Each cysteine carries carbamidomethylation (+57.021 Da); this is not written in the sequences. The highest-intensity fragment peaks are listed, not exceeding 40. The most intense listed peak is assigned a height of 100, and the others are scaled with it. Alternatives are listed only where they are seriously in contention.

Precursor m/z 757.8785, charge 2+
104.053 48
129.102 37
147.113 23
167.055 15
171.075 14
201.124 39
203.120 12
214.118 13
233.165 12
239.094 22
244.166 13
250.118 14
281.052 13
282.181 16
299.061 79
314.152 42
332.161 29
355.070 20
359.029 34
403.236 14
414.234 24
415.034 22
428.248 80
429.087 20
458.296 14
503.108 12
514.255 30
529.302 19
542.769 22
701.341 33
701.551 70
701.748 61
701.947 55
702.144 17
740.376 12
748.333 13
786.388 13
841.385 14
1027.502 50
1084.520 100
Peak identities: 147.113 = y1, 428.248 = y4, 529.302 = y5, 1027.502 = y11, 514.255 = y11(2+), 1084.520 = y12, 542.769 = y12(2+), 701.341 = y15(2+), 201.124 = b2, 332.161 = b3, 786.388 = b9, 129.102 = y1-18, 314.152 = b3-18, 104.053 = imm. M
ID: LSMVGPGSGAETPPSK
ID confidence: near certain
Mods: none
Formula: C64H107N17O23S
Calculated mass: 1513.7446 Da
Precursor mass error: -1.4 ppm
Protein: Neuronal tyrosine-phosphorylated phosphoinositide-3-kinase adapter 1 (NYAP1, Q6ZVC0)
Position in protein: 126-141
Protein's organism: Homo sapiens
Observed mass: 1513.742 Da

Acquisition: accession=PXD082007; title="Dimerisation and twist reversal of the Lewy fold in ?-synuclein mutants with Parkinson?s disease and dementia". Sample species: Homo sapiens. Experimental condition: material: brain; extract: sarkosyl-insoluble fraction; method: label-free LC-MS/MS, Q Exactive Plus. enzyme=trypsin. Ion dissociation was performed by HCD.